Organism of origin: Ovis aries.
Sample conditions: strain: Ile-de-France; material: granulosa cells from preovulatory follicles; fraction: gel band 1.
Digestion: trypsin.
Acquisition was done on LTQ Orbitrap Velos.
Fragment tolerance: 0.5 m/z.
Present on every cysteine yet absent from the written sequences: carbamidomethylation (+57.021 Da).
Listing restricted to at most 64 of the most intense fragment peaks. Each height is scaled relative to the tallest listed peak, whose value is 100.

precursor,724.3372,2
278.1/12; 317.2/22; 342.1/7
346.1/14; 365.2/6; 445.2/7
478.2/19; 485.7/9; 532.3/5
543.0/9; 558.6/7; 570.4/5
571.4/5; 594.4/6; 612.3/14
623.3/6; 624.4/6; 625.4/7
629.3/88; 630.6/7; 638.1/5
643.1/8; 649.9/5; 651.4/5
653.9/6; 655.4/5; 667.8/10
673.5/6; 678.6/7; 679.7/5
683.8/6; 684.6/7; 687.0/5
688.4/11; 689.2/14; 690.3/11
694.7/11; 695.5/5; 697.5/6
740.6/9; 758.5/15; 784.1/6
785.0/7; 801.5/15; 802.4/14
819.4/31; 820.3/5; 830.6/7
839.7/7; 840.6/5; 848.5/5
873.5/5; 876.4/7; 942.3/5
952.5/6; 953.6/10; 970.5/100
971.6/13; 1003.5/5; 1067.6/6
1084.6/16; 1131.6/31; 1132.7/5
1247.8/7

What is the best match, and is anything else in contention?
ISYNPDEPSKPSN
Reliability: 99%

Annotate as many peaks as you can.
* 317.2 = y3
* 346.1 = b3-H2O
* 445.2 = y4
* 478.2 = b4
* 485.7 = y9++
* 532.3 = y5
* 543.0 = y10++
* 612.3 = y6-NH3
* 624.4 = y11++
* 629.3 = y6
* 667.8 = y12++
* 758.5 = y7
* 801.5 = b7-H2O
* 819.4 = b7
* 820.3 = b7 isotope
* 873.5 = y8
* 952.5 = y9-H2O
* 970.5 = y9
* 971.6 = y9 isotope
* 1003.5 = b9
* 1084.6 = y10
* 1131.6 = b10
* 1132.7 = b10 isotope

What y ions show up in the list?
y3, y4, y5, y6, y7, y8, y9, y10, y11 and y12.

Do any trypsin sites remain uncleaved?
The peptide contains none.

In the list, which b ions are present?
b4, b7, b9 and b10.